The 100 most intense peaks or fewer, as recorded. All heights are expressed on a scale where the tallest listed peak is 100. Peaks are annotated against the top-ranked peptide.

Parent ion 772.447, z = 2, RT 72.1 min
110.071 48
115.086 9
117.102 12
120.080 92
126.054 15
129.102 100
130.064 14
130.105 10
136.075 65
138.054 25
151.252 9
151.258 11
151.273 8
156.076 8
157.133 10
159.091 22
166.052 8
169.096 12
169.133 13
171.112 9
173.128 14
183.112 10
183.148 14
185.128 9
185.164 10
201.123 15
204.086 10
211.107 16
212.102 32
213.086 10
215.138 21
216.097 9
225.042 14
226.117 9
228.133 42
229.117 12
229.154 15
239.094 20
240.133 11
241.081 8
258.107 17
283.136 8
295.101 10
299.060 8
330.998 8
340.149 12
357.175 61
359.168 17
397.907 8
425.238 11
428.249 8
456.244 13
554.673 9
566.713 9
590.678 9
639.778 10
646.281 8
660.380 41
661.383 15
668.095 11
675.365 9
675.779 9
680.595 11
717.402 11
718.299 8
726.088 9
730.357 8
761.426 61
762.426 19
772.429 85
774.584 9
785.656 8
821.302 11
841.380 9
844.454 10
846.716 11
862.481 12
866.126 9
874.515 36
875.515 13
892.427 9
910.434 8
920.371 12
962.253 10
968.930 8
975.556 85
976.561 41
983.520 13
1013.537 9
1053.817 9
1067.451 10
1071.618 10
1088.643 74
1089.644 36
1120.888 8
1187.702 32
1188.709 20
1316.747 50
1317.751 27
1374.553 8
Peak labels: y5 = 660.380; y6 +T = 761.426; y7 +I = 874.515; y8 +T = 975.556; y9 +L = 1088.643; y10 +V = 1187.702; y11 +E = 1316.747; b2 +VQ = 228.133; b3 +E = 357.175; b4 +V = 456.244; y9-NH3 = 1071.618; b2-NH3 = 211.107; b3-NH3 = 340.149; a4 = 428.249; immonium F = 120.080; y5 13C = 661.383; y6 13C = 762.426; y7 13C = 875.515; y8 13C = 976.561; y9 13C = 1089.644; y10 13C = 1188.709; y11 13C = 1317.751
What it could be:
* VQEVLTITPFQRL [99%]
Modifications: none
Chemical formula: C71H118N18O20
Matched intensity: 42%
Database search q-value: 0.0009
Protein: Complement component C6 (C6, P13671)
Organism: Homo sapiens

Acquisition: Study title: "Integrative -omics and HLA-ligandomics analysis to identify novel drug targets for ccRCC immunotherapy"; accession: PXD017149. Species: Homo sapiens. The sample: material: tumor tissue; clinical group: clear cell renal cell carcinoma; extract: HLA class II peptides (Tü39 and L243 immunoprecipitation). Digestion: none; peptides measured without protease treatment. Spectra were acquired by HCD fragmentation; the instrument was LTQ Orbitrap.